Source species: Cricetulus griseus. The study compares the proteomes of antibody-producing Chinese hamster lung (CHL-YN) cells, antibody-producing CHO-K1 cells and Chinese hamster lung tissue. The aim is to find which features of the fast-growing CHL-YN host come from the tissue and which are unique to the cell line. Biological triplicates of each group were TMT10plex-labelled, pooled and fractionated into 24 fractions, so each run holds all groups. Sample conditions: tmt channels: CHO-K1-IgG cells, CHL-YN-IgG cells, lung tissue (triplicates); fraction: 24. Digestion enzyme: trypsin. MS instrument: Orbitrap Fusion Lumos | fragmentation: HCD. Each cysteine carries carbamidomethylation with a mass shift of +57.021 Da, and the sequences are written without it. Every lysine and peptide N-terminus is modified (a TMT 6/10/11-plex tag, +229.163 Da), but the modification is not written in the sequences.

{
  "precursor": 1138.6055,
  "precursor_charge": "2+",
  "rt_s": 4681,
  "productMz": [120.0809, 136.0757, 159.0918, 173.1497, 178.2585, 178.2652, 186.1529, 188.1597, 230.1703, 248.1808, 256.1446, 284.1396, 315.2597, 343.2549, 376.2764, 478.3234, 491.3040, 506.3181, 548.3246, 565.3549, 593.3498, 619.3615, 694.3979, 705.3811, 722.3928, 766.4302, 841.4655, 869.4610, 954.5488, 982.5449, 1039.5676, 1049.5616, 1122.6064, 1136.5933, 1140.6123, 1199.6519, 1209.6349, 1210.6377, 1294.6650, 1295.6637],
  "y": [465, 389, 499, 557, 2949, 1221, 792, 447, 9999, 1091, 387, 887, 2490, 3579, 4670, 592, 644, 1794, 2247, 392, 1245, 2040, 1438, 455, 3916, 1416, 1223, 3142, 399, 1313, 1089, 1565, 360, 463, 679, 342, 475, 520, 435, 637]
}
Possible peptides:
1. LYSEFLGTSPWFAGDK: 99%
PTMs: only the fixed ones | Chemical formula: C103[13C]8H160N20[15N]2O29 | Theoretical neutral mass: 2275.1931 Da | Matched intensity: 87% | Backbone bonds with an ion: 14 of 15 | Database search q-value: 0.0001 | Measured neutral mass: 2275.196 Da | Order not shown by the fragments: P10-W11
Fragment matches:
| m/z | ion |
|---|---|
| 120.0809 | imm F |
| 136.0757 | imm Y |
| 159.0918 | imm W |
| 230.1703 | whole tag |
| 256.1446 | internal PW-CO |
| 284.1396 | internal PW |
| 315.2597 | a1 |
| 343.2549 | b1 |
| 376.2764 | y1 |
| 478.3234 | a2 |
| 491.3040 | y2 |
| 506.3181 | b2 |
| 548.3246 | y3 |
| 565.3549 | a3 |
| 593.3498 | b3 |
| 619.3615 | y4 |
| 694.3979 | a4 |
| 722.3928 | b4 |
| 766.4302 | y5 |
| 841.4655 | a5 |
| 869.4610 | b5 |
| 954.5488 | a6 |
| 982.5449 | b6 |
| 1039.5676 | b7 |
| 1049.5616 | y7 |
| 1122.6064 | b8-H2O |
| 1136.5933 | y8 |
| 1140.6123 | b8 |
| 1209.6349 | b9-H2O |
| 1210.6377 | b9-H2O isotope |
| 1294.6650 | y10 |
| 1295.6637 | y10 isotope |